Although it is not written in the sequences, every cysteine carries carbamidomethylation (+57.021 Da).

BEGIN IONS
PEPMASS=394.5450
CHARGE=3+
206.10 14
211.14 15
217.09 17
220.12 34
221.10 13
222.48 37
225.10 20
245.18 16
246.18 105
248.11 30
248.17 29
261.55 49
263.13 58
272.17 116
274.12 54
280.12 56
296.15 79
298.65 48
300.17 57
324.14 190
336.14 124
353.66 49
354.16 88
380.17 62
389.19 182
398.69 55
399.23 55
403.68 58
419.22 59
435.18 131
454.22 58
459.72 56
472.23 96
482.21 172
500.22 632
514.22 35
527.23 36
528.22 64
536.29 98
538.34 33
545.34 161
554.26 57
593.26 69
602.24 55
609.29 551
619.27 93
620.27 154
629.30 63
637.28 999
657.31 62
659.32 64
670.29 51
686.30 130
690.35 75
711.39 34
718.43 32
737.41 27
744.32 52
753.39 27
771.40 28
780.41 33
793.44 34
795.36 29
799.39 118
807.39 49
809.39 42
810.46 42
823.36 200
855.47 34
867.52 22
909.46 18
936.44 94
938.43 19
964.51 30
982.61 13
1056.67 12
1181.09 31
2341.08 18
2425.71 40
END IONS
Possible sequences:
1. HSFQHWLVK 99%
Mods: none
Molecular formula: C57H80N16O12
Monoisotopic mass: 1180.6142 Da
Intensity explained: 60%
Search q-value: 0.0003
Neutral mass: 1180.613 Da
Termini: one end was not made by the enzyme
Ion assignments: 225.10 (b2); 246.18 (y2); 272.17 (internal WL-CO); 296.15 (internal HW-CO); 300.17 (internal WL); 324.14 (internal HW); 354.16 (b3-H2O); 403.68 (b6-NH3++); 459.72 (b7-H2O++); 472.23 (a4); 482.21 (b4-H2O); 500.22 (b4); 536.29 (internal HWLV); 545.34 (y4); 609.29 (a5); 619.27 (b5-H2O); 620.27 (b5-NH3); 637.28 (b5); 793.44 (y6-NH3); 795.36 (a6); 810.46 (y6); 823.36 (b6); 936.44 (b7)

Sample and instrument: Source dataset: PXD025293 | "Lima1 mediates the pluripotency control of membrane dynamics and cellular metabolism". Species of origin: Mus musculus. Sample details: treatment: proximity-dependent biotinylation of Lima1 interactors; extract: anti-biotin antibody enrichment of biotinylated peptides. Proteins were proteolysed with trypsin. For these measurements the instrument was timsTOF Pro. Note that fragments of known charge are reported as if singly charged.